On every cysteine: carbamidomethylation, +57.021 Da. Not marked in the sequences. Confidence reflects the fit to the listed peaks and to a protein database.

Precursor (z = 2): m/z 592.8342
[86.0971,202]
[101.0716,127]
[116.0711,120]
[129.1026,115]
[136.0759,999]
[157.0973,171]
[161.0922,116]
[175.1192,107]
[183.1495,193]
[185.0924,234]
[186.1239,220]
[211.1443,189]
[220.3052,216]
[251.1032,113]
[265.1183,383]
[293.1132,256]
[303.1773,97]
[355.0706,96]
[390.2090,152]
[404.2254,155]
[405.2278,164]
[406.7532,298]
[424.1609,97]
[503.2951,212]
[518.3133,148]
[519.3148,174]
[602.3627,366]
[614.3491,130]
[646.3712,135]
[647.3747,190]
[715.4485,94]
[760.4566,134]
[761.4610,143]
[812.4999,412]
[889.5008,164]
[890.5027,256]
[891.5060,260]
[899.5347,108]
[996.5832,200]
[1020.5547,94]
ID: STPSPIVLSAGR
ID confidence: 99%
Elemental formula: C51H89N15O17 | Monoisotopic mass: 1183.6561 Da | Mass error: -1.9 ppm | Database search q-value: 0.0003
Ion assignments:
175.1192 y1
303.1773 y3
390.2090 y4
503.2951 y5
602.3627 y6
715.4485 y7
812.4999 y8
406.7532 y8++
899.5347 y9
996.5832 y10
161.0922 a2
86.0971 L/I immonium

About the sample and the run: This one is from Toxoplasma gondii RH. Sample details: strain: RH TIR1; material: tachyzoites grown in human foreskin fibroblasts; genotype: VMP1 auxin-inducible degron, HA-tagged; treatment: no auxin (IAA); time: 48 h post-infection; extract: anti-HA immunoprecipitate. Protein digestion was performed with trypsin. The fragmentation method was HCD, and the measurements were made on Q Exactive HF.